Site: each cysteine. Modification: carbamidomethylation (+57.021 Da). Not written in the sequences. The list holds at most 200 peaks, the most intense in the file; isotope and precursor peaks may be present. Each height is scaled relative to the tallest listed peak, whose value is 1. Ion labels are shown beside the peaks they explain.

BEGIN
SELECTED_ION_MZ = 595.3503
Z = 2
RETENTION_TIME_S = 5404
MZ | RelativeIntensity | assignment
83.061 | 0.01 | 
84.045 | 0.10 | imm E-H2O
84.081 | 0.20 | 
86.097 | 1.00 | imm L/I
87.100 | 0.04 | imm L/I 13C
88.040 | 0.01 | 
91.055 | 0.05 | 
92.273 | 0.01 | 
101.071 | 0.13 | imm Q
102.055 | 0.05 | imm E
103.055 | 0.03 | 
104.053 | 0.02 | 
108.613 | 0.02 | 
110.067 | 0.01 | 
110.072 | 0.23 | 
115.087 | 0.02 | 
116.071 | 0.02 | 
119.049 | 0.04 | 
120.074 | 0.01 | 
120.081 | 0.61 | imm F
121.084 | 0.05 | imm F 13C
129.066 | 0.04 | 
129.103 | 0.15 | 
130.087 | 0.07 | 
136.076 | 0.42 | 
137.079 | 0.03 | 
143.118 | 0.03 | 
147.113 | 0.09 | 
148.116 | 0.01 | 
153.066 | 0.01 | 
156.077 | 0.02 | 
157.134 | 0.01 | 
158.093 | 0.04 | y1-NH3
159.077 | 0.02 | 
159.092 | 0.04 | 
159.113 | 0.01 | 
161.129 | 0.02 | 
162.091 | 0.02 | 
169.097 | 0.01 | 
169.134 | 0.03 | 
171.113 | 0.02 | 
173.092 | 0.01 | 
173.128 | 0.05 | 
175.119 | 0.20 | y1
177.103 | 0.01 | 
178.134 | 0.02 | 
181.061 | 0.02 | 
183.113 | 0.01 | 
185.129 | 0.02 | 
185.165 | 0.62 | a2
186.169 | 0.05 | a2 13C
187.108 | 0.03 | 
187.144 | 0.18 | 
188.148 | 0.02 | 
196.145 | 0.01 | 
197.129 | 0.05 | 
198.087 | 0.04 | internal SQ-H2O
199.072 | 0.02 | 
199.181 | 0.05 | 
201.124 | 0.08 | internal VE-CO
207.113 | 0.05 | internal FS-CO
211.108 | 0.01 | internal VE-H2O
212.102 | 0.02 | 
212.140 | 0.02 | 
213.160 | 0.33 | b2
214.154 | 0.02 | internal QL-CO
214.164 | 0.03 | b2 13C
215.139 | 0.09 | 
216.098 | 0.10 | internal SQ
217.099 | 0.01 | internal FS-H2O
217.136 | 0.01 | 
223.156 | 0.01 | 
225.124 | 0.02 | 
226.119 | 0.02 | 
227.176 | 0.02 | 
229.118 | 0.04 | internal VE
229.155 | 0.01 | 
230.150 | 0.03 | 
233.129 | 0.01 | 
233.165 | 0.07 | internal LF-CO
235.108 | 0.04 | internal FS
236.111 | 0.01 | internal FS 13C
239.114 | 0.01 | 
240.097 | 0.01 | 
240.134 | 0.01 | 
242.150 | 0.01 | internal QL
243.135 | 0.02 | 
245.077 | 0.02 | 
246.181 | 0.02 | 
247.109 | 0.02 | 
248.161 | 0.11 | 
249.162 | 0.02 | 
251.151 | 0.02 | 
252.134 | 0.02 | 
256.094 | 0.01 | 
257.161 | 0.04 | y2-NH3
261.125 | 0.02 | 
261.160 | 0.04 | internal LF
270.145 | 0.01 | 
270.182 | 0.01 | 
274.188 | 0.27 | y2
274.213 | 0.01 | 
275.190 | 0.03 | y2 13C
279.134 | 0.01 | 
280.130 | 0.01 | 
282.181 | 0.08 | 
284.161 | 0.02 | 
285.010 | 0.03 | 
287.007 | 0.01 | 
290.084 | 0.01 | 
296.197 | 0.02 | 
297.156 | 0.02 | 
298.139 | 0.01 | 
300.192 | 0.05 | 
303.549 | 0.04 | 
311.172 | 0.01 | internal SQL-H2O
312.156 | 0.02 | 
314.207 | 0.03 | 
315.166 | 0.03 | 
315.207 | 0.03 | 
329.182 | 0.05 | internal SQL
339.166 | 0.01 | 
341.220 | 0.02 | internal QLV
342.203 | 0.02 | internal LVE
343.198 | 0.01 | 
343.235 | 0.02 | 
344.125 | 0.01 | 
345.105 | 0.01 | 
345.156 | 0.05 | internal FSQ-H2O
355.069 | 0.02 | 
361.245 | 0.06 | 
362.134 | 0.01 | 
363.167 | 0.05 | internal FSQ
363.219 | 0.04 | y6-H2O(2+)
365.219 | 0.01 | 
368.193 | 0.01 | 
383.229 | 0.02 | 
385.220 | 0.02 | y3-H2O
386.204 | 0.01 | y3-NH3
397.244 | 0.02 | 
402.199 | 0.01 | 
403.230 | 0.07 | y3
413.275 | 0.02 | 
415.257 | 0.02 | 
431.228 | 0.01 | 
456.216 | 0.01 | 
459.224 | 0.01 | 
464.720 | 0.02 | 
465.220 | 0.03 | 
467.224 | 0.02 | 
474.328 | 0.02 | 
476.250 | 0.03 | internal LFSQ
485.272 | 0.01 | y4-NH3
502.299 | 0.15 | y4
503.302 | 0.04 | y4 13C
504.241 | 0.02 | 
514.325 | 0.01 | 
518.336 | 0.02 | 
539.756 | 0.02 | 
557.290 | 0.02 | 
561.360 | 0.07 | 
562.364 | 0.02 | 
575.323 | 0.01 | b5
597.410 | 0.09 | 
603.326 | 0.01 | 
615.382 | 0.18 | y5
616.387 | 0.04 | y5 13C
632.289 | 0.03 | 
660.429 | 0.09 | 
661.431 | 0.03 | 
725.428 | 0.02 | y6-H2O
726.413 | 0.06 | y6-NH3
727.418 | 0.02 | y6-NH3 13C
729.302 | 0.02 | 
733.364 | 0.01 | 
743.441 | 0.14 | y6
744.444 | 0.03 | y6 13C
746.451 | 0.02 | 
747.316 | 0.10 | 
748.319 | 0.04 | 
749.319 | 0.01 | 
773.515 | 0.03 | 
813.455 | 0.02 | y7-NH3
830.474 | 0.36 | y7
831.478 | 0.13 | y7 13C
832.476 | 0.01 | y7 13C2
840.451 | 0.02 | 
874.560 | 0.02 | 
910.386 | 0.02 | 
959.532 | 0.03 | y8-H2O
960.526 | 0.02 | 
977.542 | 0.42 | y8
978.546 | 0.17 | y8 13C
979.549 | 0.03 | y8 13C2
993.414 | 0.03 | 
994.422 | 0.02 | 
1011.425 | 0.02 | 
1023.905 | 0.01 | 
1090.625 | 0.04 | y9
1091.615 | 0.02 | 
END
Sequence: VLFSQLVEVR (prob. 0.99)
Intensity explained: 59%; Backbone bonds with an ion: 9 of 9; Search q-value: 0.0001; Observed mass: 1188.686 Da; Residues the ladder does not order: none
Probable co-eluting peptide: KGESTEDYTLVSLLTK/3 at m/z 595.32, with y1 147.113, y2 248.161, b3 315.166, y3 361.245, b4 402.199, y4 474.328, y5 561.360, b6 632.289, y6 660.429, b7 747.316, y7 773.515, y8 874.560, b9 1011.425

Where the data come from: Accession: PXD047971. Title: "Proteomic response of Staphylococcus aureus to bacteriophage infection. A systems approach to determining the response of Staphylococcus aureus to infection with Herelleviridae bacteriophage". The sample material stems from Staphylococcus aureus. Recorded for this sample: strain: SA191REV (sequence type 239); material: cells; medium: LB. Enzymatic digestion was performed using trypsin. Data acquired on Q Exactive HF.